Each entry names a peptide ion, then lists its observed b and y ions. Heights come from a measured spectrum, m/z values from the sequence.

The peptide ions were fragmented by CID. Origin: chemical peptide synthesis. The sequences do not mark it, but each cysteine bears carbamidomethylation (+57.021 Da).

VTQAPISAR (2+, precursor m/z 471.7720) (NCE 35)
    543.325	100 (y5)
    371.714	79 (y7++)
    400.219	60 (b4)
    614.362	56 (y6)
    742.421	54 (y7)
    422.238	30 (y8++)
    201.123	16 (b2)
    329.182	12 (b3)
    333.188	10 (y3)
    272.166	7 (y5++)
    610.356	3 (b6)
    246.156	2 (y2)
    446.272	2 (y4)
    843.468	2 (y8)
    768.425	1 (b8)

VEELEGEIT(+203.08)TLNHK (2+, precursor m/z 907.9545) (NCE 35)
    793.899	100 (y12++)
    600.288	84 (b5)
    899.436	76 (b8)
    1215.622	72 (y9)
    786.352	70 (b7)
    398.215	68 (y3)
    612.346	65 (y5)
    1029.557	39 (y7)
    511.299	35 (y4)
    834.902	34 (b13++)
    1158.600	34 (y8)
    471.245	32 (b4)
    1344.664	26 (y10)
    858.420	21 (y13++)
    916.473	20 (y6)
    657.309	19 (b6)
    729.378	17 (y11++)
    358.161	16 (b3)
    579.804	15 (y8++)
    672.836	14 (y10++)
    1586.791	14 (y12)
    1417.694	5 (b11)

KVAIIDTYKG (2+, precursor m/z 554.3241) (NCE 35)
    880.477	100 (y8)
    979.546	72 (y9)
    904.514	58 (b8)
    516.808	45 (b9++)
    468.245	37 (y4)
    640.403	37 (b6)
    696.356	36 (y6)
    525.376	25 (b5)
    583.272	20 (y5)
    809.440	19 (y7)
    412.292	17 (b4)
    741.451	9 (b7)
    204.134	8 (y2)
    292.140	7 (y5++)
    228.171	6 (b2)
    367.198	6 (y3)
    299.208	4 (b3)
    490.277	4 (y9++)
    452.761	1 (b8++)

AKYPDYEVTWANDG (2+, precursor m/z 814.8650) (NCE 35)
    966.457	100 (b8)
    777.349	93 (b13++)
    1253.584	71 (b10)
    663.273	58 (y6)
    1067.504	57 (b9)
    1324.621	42 (b11)
    762.342	34 (y7)
    1266.527	34 (y11)
    562.226	32 (y5)
    1429.591	31 (y12)
    738.346	30 (b6)
    719.836	26 (b12++)
    867.388	26 (b7)
    891.384	19 (y8)
    376.146	18 (y4)
    1054.448	14 (y9)
    363.203	12 (b3)
    779.346	12 (y13++)
    305.109	11 (y3)
    575.282	11 (b5)
    1438.664	3 (b12)
    460.255	2 (b4)
    483.732	2 (b8++)
    534.256	2 (b9++)
    627.295	2 (b10++)
    1169.475	2 (y10)

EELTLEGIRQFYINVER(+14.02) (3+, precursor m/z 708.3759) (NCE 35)
    644.373	100 (y5)
    619.836	88 (y9++)
    825.952	72 (y13++)
    769.410	61 (y12++)
    807.436	60 (y6)
    876.476	49 (y14++)
    531.289	47 (y4)
    933.018	41 (y15++)
    676.378	28 (y10++)
    740.378	28 (b12++)
    658.846	26 (b11++)
    885.456	26 (b8)
    585.312	18 (b10++)
    954.504	16 (y7)
    404.222	15 (y6++)
    417.246	13 (y3)
    473.224	13 (b4)
    1082.563	11 (y8)
    903.475	10 (b15++)
    521.282	9 (b9++)
    541.785	9 (y8++)
    586.308	9 (b5)
    853.941	9 (b14++)
    796.920	8 (b13++)
    967.997	8 (b16++)
    1169.616	6 (b10)
    318.177	5 (y2)
    715.351	5 (b6)
    997.539	5 (y16++)
    259.092	4 (b2)
    322.690	4 (y5++)
    372.177	4 (b3)
    477.756	4 (y7++)
    772.372	4 (b7)
    1041.557	4 (b9)
    266.148	2 (y4++)
    1316.684	2 (b11)
    1479.748	1 (b12)

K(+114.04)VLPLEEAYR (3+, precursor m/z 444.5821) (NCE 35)
    538.262	100 (y4)
    397.742	94 (b6++)
    497.782	63 (b8++)
    462.263	57 (b7++)
    409.219	54 (y3)
    665.434	47 (b5)
    338.182	46 (y2)
    667.305	44 (y5)
    552.350	33 (b4)
    334.156	30 (y5++)
    333.221	28 (b5++)
    794.477	19 (b6)
    455.298	17 (b3)
    175.119	16 (y1)
    276.679	16 (b4++)
    269.635	14 (y4++)
    342.214	9 (b2)
    495.766	8 (y8++)
    579.314	5 (b9++)
    228.152	2 (b3++)
    780.389	2 (y6)
    390.698	1 (y6++)
    545.301	1 (y9++)

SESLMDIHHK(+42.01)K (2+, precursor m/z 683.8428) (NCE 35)
    575.805	100 (y9++)
    819.447	58 (y6)
    591.336	48 (y4)
    950.488	47 (y7)
    454.277	44 (y3)
    704.420	44 (y5)
    317.218	40 (y2)
    640.327	32 (y10++)
    913.408	30 (b8)
    1050.467	30 (b9)
    610.790	29 (b10++)
    532.289	22 (y8++)
    1220.573	22 (b10)
    304.114	19 (b3)
    663.265	15 (b6)
    1063.572	15 (y8)
    417.198	14 (b4)
    475.747	13 (y7++)
    776.349	13 (b7)
    1150.604	13 (y9)
    352.714	11 (y5++)
    217.082	8 (b2)
    525.737	7 (b9++)
    548.238	7 (b5)
    410.227	3 (y6++)
    457.208	2 (b8++)

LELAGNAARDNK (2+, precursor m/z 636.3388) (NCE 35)
    515.275	100 (y10++)
    1011.522	76 (b10)
    845.422	45 (y8)
    916.460	34 (y9)
    603.321	28 (y5)
    261.156	26 (y2)
    243.134	25 (b2)
    579.797	19 (y11++)
    1029.544	19 (y10)
    788.401	17 (y7)
    356.218	16 (b3)
    674.358	15 (y6)
    458.733	14 (y9++)
    506.265	13 (b10++)
    1125.565	12 (b11)
    532.284	9 (y4)
    896.495	8 (b9)
    563.286	7 (b11++)
    423.215	6 (y8++)
    427.255	6 (b4)
    376.183	4 (y3)
    669.357	4 (b7)
    598.320	3 (b6)
    740.394	2 (b8)
    484.277	1 (b5)

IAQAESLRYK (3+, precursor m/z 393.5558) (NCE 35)
    533.288	100 (y9++)
    497.769	90 (y8++)
    384.224	21 (b4)
    433.740	19 (y7++)
    185.128	15 (b2)
    333.700	5 (y5++)
    516.777	4 (b9++)
    313.187	3 (b3)
    147.113	2 (y1)
    466.277	1 (y3)
    666.393	1 (y5)